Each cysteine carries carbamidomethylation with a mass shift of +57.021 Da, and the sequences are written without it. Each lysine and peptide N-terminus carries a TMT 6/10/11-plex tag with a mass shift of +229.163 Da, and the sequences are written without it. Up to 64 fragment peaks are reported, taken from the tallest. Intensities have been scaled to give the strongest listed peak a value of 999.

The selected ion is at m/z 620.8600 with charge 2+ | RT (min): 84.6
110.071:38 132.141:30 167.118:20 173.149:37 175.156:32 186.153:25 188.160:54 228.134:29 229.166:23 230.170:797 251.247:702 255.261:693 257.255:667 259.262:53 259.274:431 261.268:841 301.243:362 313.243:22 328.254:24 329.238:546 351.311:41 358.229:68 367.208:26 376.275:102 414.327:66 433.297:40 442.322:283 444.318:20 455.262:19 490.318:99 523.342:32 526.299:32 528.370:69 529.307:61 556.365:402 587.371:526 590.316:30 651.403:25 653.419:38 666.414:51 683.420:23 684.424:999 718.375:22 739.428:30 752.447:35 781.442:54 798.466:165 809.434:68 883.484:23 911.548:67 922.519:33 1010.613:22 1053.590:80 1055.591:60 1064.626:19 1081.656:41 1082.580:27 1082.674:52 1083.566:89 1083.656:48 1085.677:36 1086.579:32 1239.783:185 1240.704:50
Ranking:
1. QMTAFGK | 90%
Mods: only the fixed ones
Molecular formula: C50[13C]8H95N11[15N]2O14S
Precursor error: +0.3 ppm
Bonds covered: 5 of 6
From protein: Uncharacterized protein (MGAL_10B039132, A0A8B6E984)
Protein positions: 2-8
Neutral mass: 1239.705 Da
Residues whose order the peaks leave open: A4-F5
Marked peaks:
110.071 38 ?
132.141 30 ?
167.118 20 ?
173.149 37 ?
175.156 32 ?
186.153 25 ?
188.160 54 ?
228.134 29 ?
229.166 23 ?
230.170 797 cleaved tag
251.247 702 ?
255.261 693 ?
257.255 667 ?
259.262 53 ?
259.274 431 ?
261.268 841 ?
301.243 362 ?
313.243 22 ?
328.254 24 ?
329.238 546 ?
351.311 41 ?
358.229 68 b1
367.208 26 ?
376.275 102 y1
414.327 66 ?
433.297 40 y2
442.322 283 ?
444.318 20 ?
455.262 19 ?
490.318 99 ?
523.342 32 ?
526.299 32 ?
528.370 69 ?
529.307 61 ?
556.365 402 ?
587.371 526 ?
590.316 30 b3
651.403 25 y4
653.419 38 ?
666.414 51 ?
683.420 23 ?
684.424 999 ?
718.375 22 ?
739.428 30 ?
752.447 35 y5
781.442 54 ?
798.466 165 ?
809.434 68 ?
883.484 23 y6
911.548 67 ?
922.519 33 ?
1010.613 22 ?
1053.590 80 ?
1055.591 60 ?
1064.626 19 ?
1081.656 41 ?
1082.580 27 ?
1082.674 52 ?
1083.566 89 ?
1083.656 48 ?
1085.677 36 ?
1086.579 32 ?
1239.783 185 ?
1240.704 50 parent

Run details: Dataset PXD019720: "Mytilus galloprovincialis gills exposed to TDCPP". Derived from Mytilus galloprovincialis. The sample: run type: fraction series; material: gills; mixed conditions: control, solvent control (acetone) and TDCPP 10 µg/L at 7 and 28 days; extract: high pH reversed-phase peptide fraction; fraction: fraction 7. Proteins were subjected to digestion with trypsin. The mass spectrometer used for acquisition was LTQ Orbitrap Elite.